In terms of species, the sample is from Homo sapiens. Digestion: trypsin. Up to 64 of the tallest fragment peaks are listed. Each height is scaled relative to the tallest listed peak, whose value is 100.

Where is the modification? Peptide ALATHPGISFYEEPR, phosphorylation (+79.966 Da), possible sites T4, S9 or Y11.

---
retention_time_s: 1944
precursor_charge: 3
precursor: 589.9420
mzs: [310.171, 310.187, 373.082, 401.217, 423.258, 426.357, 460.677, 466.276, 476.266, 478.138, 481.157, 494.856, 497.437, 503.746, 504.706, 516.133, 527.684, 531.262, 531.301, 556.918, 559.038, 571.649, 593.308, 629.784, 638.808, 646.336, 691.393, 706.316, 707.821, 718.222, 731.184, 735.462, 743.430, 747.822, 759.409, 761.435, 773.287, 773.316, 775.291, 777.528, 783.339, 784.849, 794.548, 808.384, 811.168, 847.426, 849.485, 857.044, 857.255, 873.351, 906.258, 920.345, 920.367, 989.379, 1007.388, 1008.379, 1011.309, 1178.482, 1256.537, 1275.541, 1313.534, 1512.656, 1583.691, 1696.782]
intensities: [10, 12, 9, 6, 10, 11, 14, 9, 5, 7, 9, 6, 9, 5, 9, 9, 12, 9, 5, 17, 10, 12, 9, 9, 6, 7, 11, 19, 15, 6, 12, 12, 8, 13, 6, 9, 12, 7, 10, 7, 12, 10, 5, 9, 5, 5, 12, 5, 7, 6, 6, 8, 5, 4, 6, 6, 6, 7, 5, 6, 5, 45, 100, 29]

Compatible with y(6)^2 at 460.677, y(5) at 773.287 and y(6) at 920.345: Y11. Not compatible: S9. Evidence: y(6)^2 at 460.677, y(11)^2 at 706.316 and y(5) at 773.287. Fits Y11. Does not fit T4. Y11 is the site: ALATHPGISFY(ph)EEPR.

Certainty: 99%
Annotated peaks:
* 1583.691 = y(13)
* 1512.656 = y(12)
* 1696.782 = y(14)
* 706.316 = y(11)^2
* 460.677 = y(6)^2
* 747.822 = y(12)-18^2
* 773.287 = y(5)
* 783.339 = y(13)-18^2
* 373.082 = internal Y(ph)E
* 761.435 = b(8)
* 743.430 = b(8)-18
* 920.345 = y(6)
* 478.138 = internal SFY(ph)
* 401.217 = y(3)
* 1007.388 = y(7)
* 1256.537 = y(10)-18
* 476.266 = b(5)-18
* 989.379 = y(7)-18